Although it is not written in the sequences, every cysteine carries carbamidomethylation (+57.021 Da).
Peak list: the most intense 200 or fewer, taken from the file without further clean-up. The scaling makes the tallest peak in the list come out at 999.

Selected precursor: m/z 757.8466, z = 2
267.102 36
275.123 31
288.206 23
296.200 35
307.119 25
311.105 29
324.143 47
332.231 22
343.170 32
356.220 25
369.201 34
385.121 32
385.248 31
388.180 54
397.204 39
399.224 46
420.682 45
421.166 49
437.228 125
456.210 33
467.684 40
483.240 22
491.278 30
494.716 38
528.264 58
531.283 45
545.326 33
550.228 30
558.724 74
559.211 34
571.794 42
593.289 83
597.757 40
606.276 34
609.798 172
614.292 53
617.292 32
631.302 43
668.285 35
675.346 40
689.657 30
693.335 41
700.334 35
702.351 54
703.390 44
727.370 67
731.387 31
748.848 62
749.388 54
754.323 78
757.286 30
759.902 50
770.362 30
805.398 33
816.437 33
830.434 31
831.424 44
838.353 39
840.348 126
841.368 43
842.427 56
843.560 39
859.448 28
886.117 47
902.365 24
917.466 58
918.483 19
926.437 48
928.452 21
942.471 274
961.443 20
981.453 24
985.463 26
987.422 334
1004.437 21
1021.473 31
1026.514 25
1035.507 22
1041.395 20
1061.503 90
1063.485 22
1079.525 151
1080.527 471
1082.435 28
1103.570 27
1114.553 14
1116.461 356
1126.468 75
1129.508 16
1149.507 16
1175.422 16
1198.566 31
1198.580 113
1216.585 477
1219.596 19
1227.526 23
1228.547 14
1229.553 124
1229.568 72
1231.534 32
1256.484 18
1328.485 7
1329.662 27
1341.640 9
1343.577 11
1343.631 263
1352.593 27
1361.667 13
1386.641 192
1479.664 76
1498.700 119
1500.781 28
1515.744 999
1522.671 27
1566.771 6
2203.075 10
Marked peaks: 369.201 y3 +GHR | 593.289 y5 +HS | 840.348 y7 +SC | 420.682 y7(2+) | 987.422 y8 +F | 1116.461 y9 +E | 1229.553 y10 +L | 399.224 b4 | 528.264 b5 +E | 675.346 b6 +F | 550.228 y9-NH3(2+) | 606.276 y10-H2O(2+) | 748.848 prec-H2O(2+)
Proposed sequence: GDLLEFSCHSGHR [99%]
Modified residues: only the fixed ones; Formula: C63H95N21O21S; Calculated mass: 1513.6732 Da; Precursor mass error: +3.6 ppm; Matched intensity: 17%; Bonds covered: 6 of 12; Source protein: Complement factor H (Cfh, P06909); Protein positions: 590-602; Neutral mass: 1513.679 Da; Cleavage: one end was not made by the enzyme; Order not fixed by the main ion series: G1-L3, S7-C8, H9-S10, G11-R13

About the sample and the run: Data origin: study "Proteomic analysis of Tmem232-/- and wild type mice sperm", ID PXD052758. Species: Mus musculus. Sample details: material: sperm from caudal epididymis; time: 8 weeks old; multiplexed genotypes: Tmem232 knockout and wild type. Proteins were subjected to digestion with trypsin. Source instrument: timsTOF Pro. Fragments with a clear isotope pattern were recalculated as singly charged ions.